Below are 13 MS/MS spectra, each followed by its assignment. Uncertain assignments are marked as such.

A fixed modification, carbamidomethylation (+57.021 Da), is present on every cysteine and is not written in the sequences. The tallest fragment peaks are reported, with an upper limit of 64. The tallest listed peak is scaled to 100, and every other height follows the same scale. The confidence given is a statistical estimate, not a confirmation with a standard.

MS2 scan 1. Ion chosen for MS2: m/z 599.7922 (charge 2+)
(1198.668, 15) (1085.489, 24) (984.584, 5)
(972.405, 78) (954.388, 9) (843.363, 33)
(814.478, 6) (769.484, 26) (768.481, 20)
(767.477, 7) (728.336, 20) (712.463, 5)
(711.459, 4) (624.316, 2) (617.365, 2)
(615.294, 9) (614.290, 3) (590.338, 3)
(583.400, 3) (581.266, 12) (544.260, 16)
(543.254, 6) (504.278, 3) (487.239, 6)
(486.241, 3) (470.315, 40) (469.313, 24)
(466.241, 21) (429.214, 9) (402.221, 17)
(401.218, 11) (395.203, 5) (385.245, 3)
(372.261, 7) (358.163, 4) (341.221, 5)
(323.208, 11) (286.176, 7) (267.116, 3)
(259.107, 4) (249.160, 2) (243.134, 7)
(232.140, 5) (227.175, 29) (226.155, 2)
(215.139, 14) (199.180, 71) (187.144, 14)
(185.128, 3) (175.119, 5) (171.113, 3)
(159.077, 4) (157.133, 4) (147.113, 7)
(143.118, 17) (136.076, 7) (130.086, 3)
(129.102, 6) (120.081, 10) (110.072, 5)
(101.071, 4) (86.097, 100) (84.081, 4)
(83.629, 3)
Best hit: ILEDFDAYGR - 0.99
Fragment matches: 86.097 [immonium L/I], 972.405 [y8+], 199.180 [a2+], 843.363 [y7+], 227.175 [b2+], 1085.489 [y9+], 466.241 [y4+], 728.336 [y6+], 215.139 [internal-LE-CO], 581.266 [y5+], 120.081 [immonium F], 954.388 [y8-H2O+], 136.076 [immonium Y], 243.134 [internal-LE], 543.254 [y9++], 232.140 [y2+], 175.119 [y1+], 395.203 [y3+], 358.163 [internal-LED]

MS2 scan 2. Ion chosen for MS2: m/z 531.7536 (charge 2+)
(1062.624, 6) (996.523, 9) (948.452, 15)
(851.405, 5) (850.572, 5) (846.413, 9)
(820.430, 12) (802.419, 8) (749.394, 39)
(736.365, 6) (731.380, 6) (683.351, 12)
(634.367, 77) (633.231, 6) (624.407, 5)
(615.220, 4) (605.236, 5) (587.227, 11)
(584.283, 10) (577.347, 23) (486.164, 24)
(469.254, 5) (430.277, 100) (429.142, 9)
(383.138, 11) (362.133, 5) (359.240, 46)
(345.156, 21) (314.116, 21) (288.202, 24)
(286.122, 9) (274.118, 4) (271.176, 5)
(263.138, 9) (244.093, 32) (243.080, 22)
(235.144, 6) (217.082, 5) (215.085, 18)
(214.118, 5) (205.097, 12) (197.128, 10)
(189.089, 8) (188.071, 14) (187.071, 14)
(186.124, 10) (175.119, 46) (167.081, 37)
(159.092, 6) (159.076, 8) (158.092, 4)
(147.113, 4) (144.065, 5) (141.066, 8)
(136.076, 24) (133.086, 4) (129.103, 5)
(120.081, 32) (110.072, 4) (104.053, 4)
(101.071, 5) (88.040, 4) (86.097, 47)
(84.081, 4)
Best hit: [Gln->pyro-Glu]-QMADGFAAIR - 0.99
Fragment matches: 430.277 [y4+], 634.367 [y6+], 86.097 [immonium L/I], 359.240 [y3+], 175.119 [y1+], 749.394 [y7+], 120.081 [immonium F], 244.093 [internal-ADG], 288.202 [y2+], 486.164 [b5+], 577.347 [y5+], 243.080 [b2+], 314.116 [b3+], 215.085 [a2+], 187.071 [internal-AD], 820.430 [y8+], 205.097 [internal-GF], 429.142 [b4+], 286.122 [a3+], 802.419 [y8-H2O+], 159.076 [internal-AD-CO], 731.380 [y7-H2O+], 633.231 [b6+], 101.071 [immonium Q], 605.236 [a6+], 271.176 [y2-NH3+], 615.220 [b6-H2O+], 88.040 [immonium D], 104.053 [immonium M], 158.092 [y1-NH3+]

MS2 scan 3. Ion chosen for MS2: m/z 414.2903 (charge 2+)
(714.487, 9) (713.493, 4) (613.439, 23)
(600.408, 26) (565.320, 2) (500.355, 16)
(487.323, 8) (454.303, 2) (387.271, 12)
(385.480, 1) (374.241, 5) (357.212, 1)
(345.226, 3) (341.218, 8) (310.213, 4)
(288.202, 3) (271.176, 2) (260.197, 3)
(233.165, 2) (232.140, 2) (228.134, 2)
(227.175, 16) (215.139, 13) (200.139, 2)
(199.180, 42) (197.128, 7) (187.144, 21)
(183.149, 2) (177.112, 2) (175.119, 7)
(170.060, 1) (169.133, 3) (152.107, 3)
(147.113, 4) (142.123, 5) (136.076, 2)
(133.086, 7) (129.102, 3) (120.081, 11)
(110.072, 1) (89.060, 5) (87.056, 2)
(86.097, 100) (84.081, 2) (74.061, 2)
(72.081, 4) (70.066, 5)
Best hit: LTLLVLR - 0.99
Fragment matches: 86.097 [immonium L/I], 199.180 [internal-LL-CO], 613.439 [y5+], 187.144 [a2+], 227.175 [internal-LL], 500.355 [y4+], 215.139 [b2+], 387.271 [y3+], 714.487 [y6+], 197.128 [b2-H2O+], 175.119 [y1+], 72.081 [immonium V], 310.213 [b3-H2O+], 288.202 [y2+], 74.061 [immonium T], 271.176 [y2-NH3+]

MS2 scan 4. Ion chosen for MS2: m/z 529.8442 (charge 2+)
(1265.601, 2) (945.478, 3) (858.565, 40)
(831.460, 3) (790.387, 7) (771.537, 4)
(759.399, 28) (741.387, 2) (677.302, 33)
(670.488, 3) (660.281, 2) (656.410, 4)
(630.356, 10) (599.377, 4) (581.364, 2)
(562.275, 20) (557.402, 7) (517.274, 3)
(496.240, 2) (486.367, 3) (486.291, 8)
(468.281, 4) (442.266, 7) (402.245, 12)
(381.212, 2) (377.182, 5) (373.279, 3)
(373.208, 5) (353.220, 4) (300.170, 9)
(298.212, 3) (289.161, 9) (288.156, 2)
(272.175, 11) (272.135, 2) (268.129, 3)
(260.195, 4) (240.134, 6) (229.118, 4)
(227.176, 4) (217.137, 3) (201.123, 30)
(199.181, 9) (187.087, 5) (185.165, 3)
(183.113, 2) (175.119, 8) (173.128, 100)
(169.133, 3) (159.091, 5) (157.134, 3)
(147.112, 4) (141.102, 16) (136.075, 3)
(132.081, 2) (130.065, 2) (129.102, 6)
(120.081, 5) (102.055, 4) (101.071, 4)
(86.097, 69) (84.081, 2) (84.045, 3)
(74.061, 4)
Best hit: TVSTIALILK - 0.99
Fragment matches: 173.128 [a2+], 86.097 [immonium L/I], 858.565 [y8+], 201.123 [b2+], 199.181 [internal-LI-CO], 557.402 [y5+], 129.102 [y1-H2O+], 373.208 [internal-STIA], 147.112 [y1+], 260.195 [y2+], 227.176 [internal-LI], 74.061 [a1+], 771.537 [y7+], 373.279 [y3+], 670.488 [y6+], 298.212 [internal-IAL], 486.367 [y4+], 288.156 [b3+], 84.081 [immonium K-NH3], 183.113 [b2-H2O+]

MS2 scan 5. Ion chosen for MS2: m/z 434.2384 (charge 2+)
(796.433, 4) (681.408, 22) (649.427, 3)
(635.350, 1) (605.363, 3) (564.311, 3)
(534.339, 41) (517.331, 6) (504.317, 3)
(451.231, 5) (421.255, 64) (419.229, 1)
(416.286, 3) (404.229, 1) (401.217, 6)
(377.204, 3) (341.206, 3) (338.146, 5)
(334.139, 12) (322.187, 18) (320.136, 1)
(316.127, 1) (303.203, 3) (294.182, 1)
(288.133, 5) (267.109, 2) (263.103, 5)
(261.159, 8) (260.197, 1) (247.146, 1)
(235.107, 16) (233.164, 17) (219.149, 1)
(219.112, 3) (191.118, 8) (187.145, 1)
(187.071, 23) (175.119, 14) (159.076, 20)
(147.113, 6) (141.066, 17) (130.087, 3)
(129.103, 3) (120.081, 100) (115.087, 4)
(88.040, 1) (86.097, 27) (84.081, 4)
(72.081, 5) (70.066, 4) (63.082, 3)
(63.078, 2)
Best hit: ADFLVFR - 0.80; DAFLVFR - 0.20
Fragment matches, assuming the first: 120.081 [immonium F], 421.255 [y3+], 534.339 [y4+], 86.097 [immonium L/I], 187.071 [b2+], 681.408 [y5+], 159.076 [a2+], 322.187 [y2+], 233.164 [internal-FL-CO], 235.107 [internal-DF-CO], 175.119 [y1+], 334.139 [b3+], 261.159 [internal-FL], 72.081 [immonium V], 263.103 [internal-DF], 796.433 [y6+], 341.206 [y5++], 219.149 [internal-VF-CO], 404.229 [y3-NH3+], 247.146 [internal-VF], 88.040 [immonium D], 316.127 [b3-H2O+]

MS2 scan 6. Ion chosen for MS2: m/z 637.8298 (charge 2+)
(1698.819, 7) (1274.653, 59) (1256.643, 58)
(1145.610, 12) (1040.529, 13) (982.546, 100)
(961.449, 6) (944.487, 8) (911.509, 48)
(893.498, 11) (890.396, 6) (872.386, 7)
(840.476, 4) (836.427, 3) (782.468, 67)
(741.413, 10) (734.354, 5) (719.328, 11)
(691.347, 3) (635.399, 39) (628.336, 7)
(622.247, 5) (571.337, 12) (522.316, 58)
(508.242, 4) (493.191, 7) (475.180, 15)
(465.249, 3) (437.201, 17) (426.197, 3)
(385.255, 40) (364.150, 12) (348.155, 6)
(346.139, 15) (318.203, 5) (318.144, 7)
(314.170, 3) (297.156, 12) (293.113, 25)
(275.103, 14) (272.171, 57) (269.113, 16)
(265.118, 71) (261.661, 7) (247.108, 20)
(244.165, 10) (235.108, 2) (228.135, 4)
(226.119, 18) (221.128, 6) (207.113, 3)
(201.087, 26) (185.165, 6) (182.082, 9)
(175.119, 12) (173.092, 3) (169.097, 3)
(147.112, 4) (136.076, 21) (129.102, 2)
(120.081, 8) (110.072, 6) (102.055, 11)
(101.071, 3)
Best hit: EYAEFLHLPR - 0.99
Fragment matches: 982.546 [y8+], 265.118 [a2+], 782.468 [y6+], 1274.653 [p+], 522.316 [y4+], 272.171 [y2+], 911.509 [y7+], 385.255 [y3+], 635.399 [y5+], 201.087 [internal-AE], 293.113 [b2+], 136.076 [immonium Y], 475.180 [b4-H2O+], 346.139 [b3-H2O+], 275.103 [b2-H2O+], 364.150 [b3+], 175.119 [y1+], 1145.610 [y9+], 893.498 [y7-H2O+], 102.055 [a1+], 120.081 [immonium F], 872.386 [b7-H2O+], 493.191 [b4+], 890.396 [b7+], 348.155 [internal-AEF], 110.072 [immonium H], 622.247 [b5-H2O+], 318.203 [y5++], 173.092 [internal-AE-CO], 207.113 [internal-YA-CO], 235.108 [internal-YA]

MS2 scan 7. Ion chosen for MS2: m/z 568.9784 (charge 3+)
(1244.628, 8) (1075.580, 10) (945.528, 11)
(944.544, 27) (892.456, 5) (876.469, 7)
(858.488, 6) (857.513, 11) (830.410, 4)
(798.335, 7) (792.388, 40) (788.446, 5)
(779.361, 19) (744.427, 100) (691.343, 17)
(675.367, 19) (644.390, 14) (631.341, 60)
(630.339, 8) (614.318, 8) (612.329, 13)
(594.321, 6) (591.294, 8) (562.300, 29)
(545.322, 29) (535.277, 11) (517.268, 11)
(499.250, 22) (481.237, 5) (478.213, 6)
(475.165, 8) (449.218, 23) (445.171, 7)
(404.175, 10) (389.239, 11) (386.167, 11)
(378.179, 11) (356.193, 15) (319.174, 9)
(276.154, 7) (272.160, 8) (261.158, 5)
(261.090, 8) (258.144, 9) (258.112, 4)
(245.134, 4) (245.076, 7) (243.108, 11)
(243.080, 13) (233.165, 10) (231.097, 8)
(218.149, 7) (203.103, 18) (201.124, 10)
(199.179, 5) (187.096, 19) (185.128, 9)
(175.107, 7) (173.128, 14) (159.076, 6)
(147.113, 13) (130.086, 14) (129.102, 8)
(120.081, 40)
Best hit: TTNSILMSLINQLEK - 0.99
Fragment matches: 744.427 [y6+], 631.341 [y5+], 944.544 [y8+], 499.250 [b5-H2O+], 203.103 [b2+], 356.193 [internal-INQ], 130.086 [y1-NH3+], 173.128 [internal-SI-CO], 147.113 [y1+], 612.329 [b6-H2O+], 389.239 [y3+], 857.513 [y7+], 386.167 [b4-H2O+], 517.268 [b5+], 243.108 [internal-NQ], 201.124 [internal-SI], 1075.580 [y9+], 404.175 [b4+], 258.144 [y2-H2O+], 630.339 [b6+], 614.318 [y5-NH3+], 129.102 [y1-H2O+], 276.154 [y2+], 175.107 [a2+], 830.410 [b8-H2O+]

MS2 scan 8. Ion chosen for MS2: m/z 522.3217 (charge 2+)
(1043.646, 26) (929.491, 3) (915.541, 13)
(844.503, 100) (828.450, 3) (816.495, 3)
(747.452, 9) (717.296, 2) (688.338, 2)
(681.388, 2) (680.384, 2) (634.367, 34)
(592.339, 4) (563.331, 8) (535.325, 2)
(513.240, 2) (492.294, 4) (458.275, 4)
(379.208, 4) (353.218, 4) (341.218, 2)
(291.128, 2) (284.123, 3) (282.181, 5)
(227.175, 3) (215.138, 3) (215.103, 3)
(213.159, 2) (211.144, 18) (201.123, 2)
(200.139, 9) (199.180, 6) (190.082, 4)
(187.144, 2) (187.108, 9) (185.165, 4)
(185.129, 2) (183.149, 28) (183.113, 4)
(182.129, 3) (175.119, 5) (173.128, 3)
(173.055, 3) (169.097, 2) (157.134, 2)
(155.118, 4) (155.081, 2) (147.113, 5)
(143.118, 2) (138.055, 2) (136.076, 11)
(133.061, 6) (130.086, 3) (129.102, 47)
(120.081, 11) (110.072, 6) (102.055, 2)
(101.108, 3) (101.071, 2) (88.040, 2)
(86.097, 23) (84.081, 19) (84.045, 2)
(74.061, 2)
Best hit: KAPIAALGFR - 0.99
Fragment matches: 844.503 [y8+], 634.367 [y6+], 183.149 [internal-PI-CO], 86.097 [immonium L/I], 84.081 [immonium K-NH3], 211.144 [internal-PI], 915.541 [y9+], 120.081 [immonium F], 747.452 [y7+], 200.139 [b2+], 563.331 [y5+], 175.119 [y1+], 282.181 [internal-API], 458.275 [y9++], 492.294 [y4+], 379.208 [y3+], 183.113 [b2-NH3+], 353.218 [b8-NH3++], 101.108 [a1+], 182.129 [b2-H2O+], 157.134 [internal-IA-CO], 169.097 [internal-AP], 535.325 [b6-NH3+], 185.129 [internal-IA]

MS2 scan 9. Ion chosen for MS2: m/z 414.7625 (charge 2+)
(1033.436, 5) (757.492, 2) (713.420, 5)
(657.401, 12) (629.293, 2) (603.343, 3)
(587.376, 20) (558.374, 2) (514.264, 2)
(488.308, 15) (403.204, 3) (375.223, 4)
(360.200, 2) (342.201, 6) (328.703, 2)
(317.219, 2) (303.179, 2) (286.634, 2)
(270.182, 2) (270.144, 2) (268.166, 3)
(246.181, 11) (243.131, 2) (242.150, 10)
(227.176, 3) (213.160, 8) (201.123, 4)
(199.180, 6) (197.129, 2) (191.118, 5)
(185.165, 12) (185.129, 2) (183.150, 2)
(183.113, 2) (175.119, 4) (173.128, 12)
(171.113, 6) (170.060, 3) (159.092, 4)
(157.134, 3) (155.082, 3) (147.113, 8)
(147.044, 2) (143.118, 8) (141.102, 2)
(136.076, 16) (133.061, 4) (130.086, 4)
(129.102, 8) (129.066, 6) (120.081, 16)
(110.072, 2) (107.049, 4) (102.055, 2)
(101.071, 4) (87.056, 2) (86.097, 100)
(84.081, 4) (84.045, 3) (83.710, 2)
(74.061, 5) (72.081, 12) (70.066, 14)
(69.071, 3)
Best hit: AGIVIEVK - 0.95
Fragment matches: 86.097 [immonium L/I], 587.376 [y5+], 488.308 [y4+], 72.081 [immonium V], 185.165 [internal-IV-CO], 246.181 [y2+], 242.150 [b3+], 147.113 [y1+], 143.118 [internal-GI-CO], 129.102 [y1-H2O+], 213.160 [internal-IV], 129.066 [b2+], 171.113 [internal-GI], 342.201 [internal-VIE], 84.081 [immonium K-NH3], 130.086 [y1-NH3+], 375.223 [y3+], 101.071 [a2+], 84.045 [immonium E-H2O], 102.055 [immonium E], 270.182 [internal-GIV]

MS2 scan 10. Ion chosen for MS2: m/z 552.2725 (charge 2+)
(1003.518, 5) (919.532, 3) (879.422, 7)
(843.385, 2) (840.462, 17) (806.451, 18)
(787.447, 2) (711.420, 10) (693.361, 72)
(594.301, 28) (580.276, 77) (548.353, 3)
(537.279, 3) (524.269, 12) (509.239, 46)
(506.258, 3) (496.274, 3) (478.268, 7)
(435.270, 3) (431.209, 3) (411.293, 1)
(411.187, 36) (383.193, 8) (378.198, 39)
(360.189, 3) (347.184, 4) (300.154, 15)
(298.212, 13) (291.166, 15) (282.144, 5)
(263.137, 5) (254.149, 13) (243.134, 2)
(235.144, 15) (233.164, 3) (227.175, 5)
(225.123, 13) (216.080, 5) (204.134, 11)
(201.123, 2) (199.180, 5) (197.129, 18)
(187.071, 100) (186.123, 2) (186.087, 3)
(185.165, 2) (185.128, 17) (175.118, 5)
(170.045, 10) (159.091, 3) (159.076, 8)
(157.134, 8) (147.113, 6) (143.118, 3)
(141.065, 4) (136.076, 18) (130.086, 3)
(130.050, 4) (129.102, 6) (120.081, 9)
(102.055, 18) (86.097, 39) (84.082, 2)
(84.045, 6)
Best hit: [Gln->pyro-Glu]-QLGELAMSSGK - 0.99
Fragment matches: 187.071 [internal-GE], 580.276 [y6+], 693.361 [y7+], 509.239 [y5+], 378.198 [y4+], 86.097 [immonium L/I], 411.187 [b4+], 102.055 [immonium E], 197.129 [a2+], 185.128 [internal-LA], 291.166 [y3+], 300.154 [internal-LGE], 225.123 [b2+], 254.149 [a3+], 524.269 [b5+], 204.134 [y2+], 159.076 [internal-GE-CO], 157.134 [internal-LA-CO], 383.193 [a4+], 879.422 [y9+], 147.113 [y1+], 84.045 [a1+], 129.102 [y1-H2O+], 282.144 [b3+], 347.184 [y7++], 506.258 [b5-H2O+], 496.274 [a5+], 431.209 [y9-H2O++], 130.086 [y1-NH3+], 360.189 [y4-H2O+], 84.082 [immonium K-NH3], 243.134 [internal-EL], 186.123 [y2-H2O+]

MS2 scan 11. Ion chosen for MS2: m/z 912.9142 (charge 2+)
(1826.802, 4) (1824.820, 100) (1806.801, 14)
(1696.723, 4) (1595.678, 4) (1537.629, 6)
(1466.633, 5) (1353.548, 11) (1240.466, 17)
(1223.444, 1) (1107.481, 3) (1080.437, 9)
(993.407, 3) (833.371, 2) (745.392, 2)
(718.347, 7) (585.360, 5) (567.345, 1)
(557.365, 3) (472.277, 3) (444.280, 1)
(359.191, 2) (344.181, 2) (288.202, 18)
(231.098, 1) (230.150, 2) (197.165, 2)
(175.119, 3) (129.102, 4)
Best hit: KTELLCSCDSNNDIR - 0.99
Fragment matches: 1824.820 [p+], 288.202 [y2+], 1240.466 [y10+], 1353.548 [y11+], 1080.437 [y9+], 718.347 [y6+], 1537.629 [b13+], 1466.633 [y12+], 585.360 [b5+], 1696.723 [y14+], 1595.678 [y13+], 993.407 [y8+], 1107.481 [b9+], 472.277 [b4+], 557.365 [a5+], 175.119 [y1+], 344.181 [internal-TEL], 359.191 [b3+], 833.371 [y7+], 745.392 [b6+], 230.150 [b2+], 231.098 [internal-TE], 1223.444 [y10-NH3+], 567.345 [b5-H2O+], 444.280 [a4+]

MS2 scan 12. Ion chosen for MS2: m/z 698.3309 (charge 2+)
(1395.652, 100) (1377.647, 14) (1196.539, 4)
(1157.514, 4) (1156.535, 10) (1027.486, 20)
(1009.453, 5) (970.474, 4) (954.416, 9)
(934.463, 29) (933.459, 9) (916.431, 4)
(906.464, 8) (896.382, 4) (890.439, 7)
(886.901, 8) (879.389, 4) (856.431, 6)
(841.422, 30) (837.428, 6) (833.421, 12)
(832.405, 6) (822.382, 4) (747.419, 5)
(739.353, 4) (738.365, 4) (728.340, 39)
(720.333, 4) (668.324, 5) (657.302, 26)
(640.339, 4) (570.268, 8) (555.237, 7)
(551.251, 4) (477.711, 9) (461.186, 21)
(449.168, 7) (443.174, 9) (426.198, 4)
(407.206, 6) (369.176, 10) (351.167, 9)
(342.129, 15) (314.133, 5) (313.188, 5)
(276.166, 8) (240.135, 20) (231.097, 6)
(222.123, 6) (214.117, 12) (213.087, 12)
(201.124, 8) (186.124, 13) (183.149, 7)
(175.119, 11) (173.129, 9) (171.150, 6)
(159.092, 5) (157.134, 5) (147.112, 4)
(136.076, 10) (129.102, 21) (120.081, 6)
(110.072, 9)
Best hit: [Gln->pyro-Glu]-QKEGELASYMTR - 0.99
Fragment matches: 1395.652 [p+], 728.340 [y6+], 841.422 [y7+], 657.302 [y5+], 1027.486 [y9+], 240.135 [b2+], 175.119 [y1+], 369.176 [b3+], 1156.535 [y10+], 136.076 [immonium Y], 351.167 [b3-H2O+], 276.166 [y2+], 570.268 [y4+], 555.237 [b5+], 407.206 [y3+], 222.123 [b2-H2O+], 668.324 [b6+], 970.474 [y8+], 426.198 [b4+]

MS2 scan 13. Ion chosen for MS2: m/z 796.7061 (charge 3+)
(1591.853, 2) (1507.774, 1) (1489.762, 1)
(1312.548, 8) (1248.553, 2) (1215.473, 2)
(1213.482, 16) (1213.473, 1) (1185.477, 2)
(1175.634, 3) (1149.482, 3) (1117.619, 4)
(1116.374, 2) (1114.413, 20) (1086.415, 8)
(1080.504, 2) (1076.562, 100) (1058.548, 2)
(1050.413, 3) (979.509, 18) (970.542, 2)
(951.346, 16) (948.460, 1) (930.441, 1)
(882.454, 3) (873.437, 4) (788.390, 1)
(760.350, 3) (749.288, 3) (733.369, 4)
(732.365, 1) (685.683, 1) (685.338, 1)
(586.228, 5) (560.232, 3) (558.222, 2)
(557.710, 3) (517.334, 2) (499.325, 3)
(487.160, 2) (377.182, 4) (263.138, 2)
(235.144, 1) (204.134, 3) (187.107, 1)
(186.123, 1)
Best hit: M[Oxidation]DSHVYSDYVVPPSYDSLLGK - 0.99
Fragment matches: 1076.562 [y10+], 1114.413 [b9+], 979.509 [y9+], 1213.482 [b10+], 951.346 [b8+], 1312.548 [b11+], 1086.415 [a9+], 586.228 [b5+], 749.288 [b6+], 499.325 [y5-H2O+], 560.232 [internal-PPSYD], 882.454 [y8+], 1050.413 [b9-CH4SO+], 1149.482 [b10-CH4SO+], 557.710 [b9++], 204.134 [y2+], 1175.634 [y11+], 1058.548 [y10-H2O+], 1248.553 [b11-CH4SO+], 487.160 [b4+], 263.138 [internal-VY], 517.334 [y5+], 235.144 [internal-VY-CO], 187.107 [y2-NH3+], 186.123 [y2-H2O+]

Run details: Taxon: Arabidopsis thaliana. Proteins were cut into peptides with trypsin. Instrument | Q Exactive HF. Charge deconvolution was applied to those fragments whose charge was readable.